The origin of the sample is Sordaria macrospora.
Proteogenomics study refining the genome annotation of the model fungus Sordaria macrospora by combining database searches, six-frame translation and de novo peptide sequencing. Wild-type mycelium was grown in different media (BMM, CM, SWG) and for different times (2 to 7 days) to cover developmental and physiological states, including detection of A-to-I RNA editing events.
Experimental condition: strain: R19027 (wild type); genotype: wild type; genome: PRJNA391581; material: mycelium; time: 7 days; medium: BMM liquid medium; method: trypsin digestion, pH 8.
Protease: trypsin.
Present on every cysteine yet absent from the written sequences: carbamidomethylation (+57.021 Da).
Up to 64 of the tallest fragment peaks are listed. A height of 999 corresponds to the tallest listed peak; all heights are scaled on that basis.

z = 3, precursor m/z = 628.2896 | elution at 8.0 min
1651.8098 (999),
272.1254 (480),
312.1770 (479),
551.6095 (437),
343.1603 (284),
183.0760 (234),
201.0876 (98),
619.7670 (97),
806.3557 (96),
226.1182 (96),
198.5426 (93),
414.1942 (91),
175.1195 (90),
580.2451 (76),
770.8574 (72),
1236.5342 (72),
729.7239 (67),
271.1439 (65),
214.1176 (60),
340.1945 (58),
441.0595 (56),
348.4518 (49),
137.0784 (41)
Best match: (+42.01)-SAAAAAAAPHGHASAGDDHR - good
Modifications: acetylation on the N-terminus
Chemical formula: C76H115N29O28
Monoisotopic mass: 1881.8466 Da
Precursor error: +0.2 ppm
Intensity explained: 49%
Cleavages seen: 7 of 19
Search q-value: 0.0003
Neutral mass: 1881.847 Da
Order taken from the database: S1-A2, A6-P9, H10-D18
What each peak is:
- y1, 175.1195
- y2, 312.1770
- y11^2, 580.2451
- y16^2, 770.8574
- b2, 201.0876
- b3, 272.1254
- b4, 343.1603
- b5, 414.1942
- y12-H2O^2, 619.7670
- b2-H2O, 183.0760
- internal AAA, 214.1176